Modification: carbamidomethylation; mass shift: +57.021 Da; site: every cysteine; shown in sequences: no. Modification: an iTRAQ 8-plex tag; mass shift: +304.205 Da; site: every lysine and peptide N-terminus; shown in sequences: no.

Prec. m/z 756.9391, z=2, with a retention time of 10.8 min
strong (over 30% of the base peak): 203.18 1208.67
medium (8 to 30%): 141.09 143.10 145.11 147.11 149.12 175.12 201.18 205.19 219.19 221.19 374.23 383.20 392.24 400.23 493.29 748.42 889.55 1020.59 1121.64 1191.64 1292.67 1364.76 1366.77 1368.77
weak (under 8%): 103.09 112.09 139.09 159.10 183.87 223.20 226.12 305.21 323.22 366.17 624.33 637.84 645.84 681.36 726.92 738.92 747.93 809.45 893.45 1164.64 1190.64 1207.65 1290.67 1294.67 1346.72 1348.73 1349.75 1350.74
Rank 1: STMGKPQR
Match confidence: 99%
Modified residues: only the fixed ones | Elemental formula: C50[13C]14H113N19[15N]2O18S | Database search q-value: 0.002
Matched peaks:
Imm-R-17: 112.09
y1: 175.12
whole tag: 305.21
y3-17: 383.20
b1: 392.24
y3: 400.23
b2: 493.29
b3: 624.33
b4: 681.36
p-18^2: 747.93
p-17^2: 748.42
y5: 889.55
y6: 1020.59
y7: 1121.64

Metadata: Digestion protease: trypsin. MS instrument: Q Exactive.